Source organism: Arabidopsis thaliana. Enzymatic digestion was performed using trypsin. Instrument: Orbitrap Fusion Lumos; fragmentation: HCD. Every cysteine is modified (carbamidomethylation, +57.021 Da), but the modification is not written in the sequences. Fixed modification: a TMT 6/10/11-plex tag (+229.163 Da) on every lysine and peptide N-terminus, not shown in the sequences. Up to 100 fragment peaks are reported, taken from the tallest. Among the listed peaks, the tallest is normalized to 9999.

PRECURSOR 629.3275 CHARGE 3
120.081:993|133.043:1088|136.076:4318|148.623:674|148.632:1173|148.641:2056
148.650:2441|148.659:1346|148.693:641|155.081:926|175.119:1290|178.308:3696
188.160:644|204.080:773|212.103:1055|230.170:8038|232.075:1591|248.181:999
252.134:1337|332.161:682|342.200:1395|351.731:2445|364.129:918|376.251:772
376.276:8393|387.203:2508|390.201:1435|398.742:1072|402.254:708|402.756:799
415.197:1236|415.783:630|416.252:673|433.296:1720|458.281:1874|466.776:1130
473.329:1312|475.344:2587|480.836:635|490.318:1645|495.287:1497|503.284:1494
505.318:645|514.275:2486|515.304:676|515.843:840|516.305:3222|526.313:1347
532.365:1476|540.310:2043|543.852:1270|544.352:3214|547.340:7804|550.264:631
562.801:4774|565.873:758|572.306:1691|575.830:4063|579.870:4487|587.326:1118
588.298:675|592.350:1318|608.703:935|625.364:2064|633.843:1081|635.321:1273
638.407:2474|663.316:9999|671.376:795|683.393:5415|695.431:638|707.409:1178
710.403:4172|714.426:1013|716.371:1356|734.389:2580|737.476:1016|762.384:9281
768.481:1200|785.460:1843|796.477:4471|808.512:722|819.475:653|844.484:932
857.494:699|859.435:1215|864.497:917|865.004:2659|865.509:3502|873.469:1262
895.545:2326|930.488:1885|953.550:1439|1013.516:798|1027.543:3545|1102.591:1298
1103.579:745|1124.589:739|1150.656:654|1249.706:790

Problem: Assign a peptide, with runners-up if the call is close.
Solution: {"CLCVPPGYYGNK": "near certain"}

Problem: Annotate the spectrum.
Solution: 133.04 immonium C(cam), 136.08 immonium Y, 230.17 intact tag, 252.13 internal-PPG, 376.28 y1, 390.20 b1, 415.20 internal-PPGY, 490.32 y2, 503.28 b2, 514.28 y7++, 547.34 y3, 562.80 y8++, 635.32 a3, 663.32 b3, 710.40 y4, 734.39 a4, 762.38 b4, 859.44 b5, 873.47 y5, 930.49 y6, 1013.52 b7, 1027.54 y7, 1124.59 y8
Likely interfering peptide: KDETFAVYVK, 3+, precursor 629.71. Ions: 475.34 y2, 638.41 y3, 737.48 y4, 808.51 y5, 1150.66 b6